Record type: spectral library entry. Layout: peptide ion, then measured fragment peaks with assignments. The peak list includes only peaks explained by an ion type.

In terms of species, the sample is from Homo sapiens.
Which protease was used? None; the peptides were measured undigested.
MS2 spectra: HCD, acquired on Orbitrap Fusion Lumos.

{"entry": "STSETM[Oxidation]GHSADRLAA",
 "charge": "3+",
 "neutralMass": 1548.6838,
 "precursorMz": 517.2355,
 "peak_list": {"110.07": [4, "immonium H"], "143.08": [31, "y2-H2O"], "161.09": [37, "y2"], "171.08": [16, "b2-H2O"], "189.09": [34, "b2"], "217.08": [6, "internal SE"], "258.11": [6, "b3-H2O"], "420.72": [8, "y8 2+"], "430.28": [6, "y4"], "449.23": [5, "y9 2+"], "490.75": [3, "y10-CH4SO 2+"], "511.23": [13, "parent-H2O 3+"], "522.75": [7, "y10 2+"], "541.27": [12, "y11-CH4SO 2+"], "545.31": [5, "y5"], "564.27": [4, "y11-H2O 2+"], "573.27": [39, "y11 2+"], "605.79": [8, "y12-CH4SO 2+"], "616.34": [11, "y6"], "628.79": [11, "y12-H2O 2+"], "637.79": [21, "y12 2+"], "649.31": [54, "y13-CH4SO 2+"], "672.30": [18, "y13-H2O 2+"], "681.31": [100, "y13 2+"], "703.37": [33, "y7"], "731.83": [6, "y14 2+"], "840.43": [10, "y8"], "897.45": [20, "y9"], "980.49": [3, "y10-CH4SO"]}}
Match probability: 0.99

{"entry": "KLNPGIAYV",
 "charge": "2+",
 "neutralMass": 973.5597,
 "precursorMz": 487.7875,
 "peak_list": {"118.09": [21, "y1"], "136.08": [100, "immonium Y"], "281.15": [25, "y2"], "339.20": [14, "b3-NH3"], "619.34": [6, "y6"], "623.39": [22, "b6"], "666.43": [10, "a7"], "694.42": [64, "b7"], "857.49": [29, "b8"]}}
Match probability: 0.99

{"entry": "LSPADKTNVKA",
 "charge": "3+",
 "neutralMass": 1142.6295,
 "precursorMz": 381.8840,
 "peak_list": {"173.13": [100, "a2"], "201.12": [67, "b2"], "218.15": [47, "y2"], "284.12": [27, "internal PAD"], "315.18": [66, "y9 3+"], "317.22": [9, "y3"], "379.21": [7, "y7-H2O 2+"], "388.22": [24, "y7 2+"], "412.22": [19, "internal PADK"], "415.23": [7, "y8-NH3 2+"], "423.74": [42, "y8 2+"], "431.26": [13, "y4"], "443.26": [11, "internal KTNV"], "472.26": [42, "y9 2+"], "513.27": [8, "internal PADKT"], "532.31": [22, "y5"], "627.31": [21, "internal PADKTN"], "660.40": [18, "y6"], "757.42": [22, "y7-H2O"], "775.43": [37, "y7"], "846.47": [43, "y8"]}}
Match probability: 0.99

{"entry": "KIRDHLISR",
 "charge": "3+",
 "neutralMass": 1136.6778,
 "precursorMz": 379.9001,
 "peak_list": {"110.07": [43, "immonium H"], "112.09": [8, "immonium R-NH3"], "158.09": [7, "y1-NH3"], "175.12": [45, "y1"], "245.12": [16, "y2-NH3"], "248.65": [16, "b4-NH3 2+"], "262.15": [35, "y2"], "313.19": [9, "y5 2+"], "316.69": [11, "b5-H2O 2+"], "317.17": [11, "b5-NH3 2+"], "325.69": [21, "b5 2+"], "357.22": [7, "y3-H2O"], "373.72": [6, "b6-NH3 2+"], "374.22": [27, "parent-NH3 3+"], "375.23": [100, "y3"], "382.23": [7, "b6 2+"], "385.22": [14, "internal IRD"], "448.76": [20, "y7 2+"], "488.32": [45, "y4"], "496.29": [28, "b4-NH3"], "505.30": [72, "y8 2+"], "513.32": [14, "b4"], "522.28": [7, "internal IRDH"], "622.38": [10, "a5"], "625.38": [23, "y5"], "632.36": [7, "b5-H2O"], "633.35": [29, "b5-NH3"], "650.37": [20, "b5"], "740.41": [7, "y6"]}}
Match probability: 0.99

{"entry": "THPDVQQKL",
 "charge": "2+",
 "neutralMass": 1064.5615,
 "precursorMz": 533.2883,
 "peak_list": {"110.07": [2, "immonium H"], "211.12": [9, "a2"], "213.09": [2, "internal PD"], "221.10": [3, "b2-H2O"], "239.11": [77, "b2"], "257.12": [2, "internal QQ"], "257.16": [2, "internal QK"], "260.20": [5, "y2"], "312.16": [3, "internal PDV"], "339.66": [1, "b6 2+"], "356.19": [1, "internal VQQ"], "370.24": [2, "y3-H2O"], "371.23": [2, "y3-NH3"], "388.26": [3, "y3"], "414.23": [3, "y7 2+"], "440.21": [8, "internal PDVQ"], "451.19": [2, "b4"], "482.76": [5, "y8 2+"], "498.30": [1, "y4-H2O"], "499.29": [2, "y4-NH3"], "516.31": [2, "y4"], "522.27": [1, "a5"], "524.78": [1, "parent-NH3 2+"], "550.26": [5, "b5"], "568.27": [12, "internal PDVQQ"], "615.38": [8, "y5"], "678.32": [7, "b6"], "696.37": [12, "internal PDVQQK"], "730.41": [2, "y6"], "789.36": [1, "b7-NH3"], "806.38": [8, "b7"], "809.45": [3, "y7-H2O"], "810.44": [6, "y7-NH3"], "827.46": [100, "y7"]}}
Match probability: 0.99

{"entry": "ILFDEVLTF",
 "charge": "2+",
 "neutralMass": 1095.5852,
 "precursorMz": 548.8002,
 "peak_list": {"120.08": [65, "immonium F"], "166.09": [100, "y1"], "187.14": [13, "internal LT-CO"], "199.18": [44, "a2"], "215.14": [14, "internal LT"], "227.18": [15, "b2"], "245.08": [9, "internal DE"], "267.13": [74, "y2"], "344.14": [23, "internal DEV"], "376.19": [17, "internal LFD"], "392.15": [12, "internal FDE"], "457.23": [15, "internal DEVL"], "489.27": [13, "b4"], "491.21": [15, "internal FDEV"], "505.23": [13, "internal LFDE"], "618.31": [13, "b5"], "689.39": [13, "a6"], "717.38": [26, "b6"], "852.41": [14, "y7-H2O"]}}
Match probability: 0.99